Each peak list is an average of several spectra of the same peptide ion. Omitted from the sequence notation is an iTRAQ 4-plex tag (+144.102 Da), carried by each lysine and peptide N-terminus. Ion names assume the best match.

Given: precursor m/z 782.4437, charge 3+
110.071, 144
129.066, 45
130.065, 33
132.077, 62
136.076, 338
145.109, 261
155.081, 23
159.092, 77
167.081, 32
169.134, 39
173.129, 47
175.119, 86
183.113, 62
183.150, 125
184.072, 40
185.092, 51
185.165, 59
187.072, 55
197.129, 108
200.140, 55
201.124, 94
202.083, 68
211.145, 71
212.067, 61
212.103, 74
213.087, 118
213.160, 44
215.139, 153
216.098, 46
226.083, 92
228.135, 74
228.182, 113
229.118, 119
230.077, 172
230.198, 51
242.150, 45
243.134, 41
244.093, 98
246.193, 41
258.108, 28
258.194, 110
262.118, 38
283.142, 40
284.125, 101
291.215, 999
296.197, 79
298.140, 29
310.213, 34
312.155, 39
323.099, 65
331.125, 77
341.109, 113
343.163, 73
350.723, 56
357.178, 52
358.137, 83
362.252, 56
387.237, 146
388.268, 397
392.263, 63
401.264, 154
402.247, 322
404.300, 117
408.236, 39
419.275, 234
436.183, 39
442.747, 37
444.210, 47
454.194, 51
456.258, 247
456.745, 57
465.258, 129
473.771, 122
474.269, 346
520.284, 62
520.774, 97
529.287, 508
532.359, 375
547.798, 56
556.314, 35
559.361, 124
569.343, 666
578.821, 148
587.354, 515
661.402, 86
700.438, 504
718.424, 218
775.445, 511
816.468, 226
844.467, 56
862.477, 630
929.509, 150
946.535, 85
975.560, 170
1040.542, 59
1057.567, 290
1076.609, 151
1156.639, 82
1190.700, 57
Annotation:
145.109: whole tag
173.129: internal SI-CO
183.113: internal SI-H2O
184.072: internal SGG-H2O
185.165: internal VL-CO
187.072: internal GE
197.129: internal LT-H2O
200.140: internal QV-CO
201.124: internal SI
202.083: internal SGG
213.160: internal VL
215.139: internal LT
226.083: internal GGE-H2O
228.135: internal QV
229.118: internal LD
230.077: internal DN
230.198: a1
242.150: internal LQ
243.134: internal EL
244.093: internal GGE
258.194: b1
291.215: y1
331.125: internal SGGE
343.163: internal LDN
357.178: internal GGEL
358.137: internal DNQ
387.237: b2
401.264: y2-H2O
402.247: y2-NH3
419.275: y2
456.258: b3-H2O
474.269: b3
532.359: y3
559.361: a4
569.343: b4-H2O
587.354: b4
661.402: y4
700.438: b5
718.424: y5
775.445: y6
844.467: y7-H2O
862.477: y7
929.509: b7
975.560: y8
1040.542: b8-NH3
1057.567: b8
1076.609: y9
1156.639: b9
What it could be:
1) IESILDNQVLTLSGGELQK, almost certain, 99%
PTMs: only the fixed ones
Formula: C97[13C]6H177N25[15N]2O34
Monoisotopic mass: 2344.3093 Da
Cleavages seen: 17 of 18
Order not fixed by the main ion series: D6-N7

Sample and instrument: Sample source (organism): Plasmodium falciparum. Fragmentation used: HCD.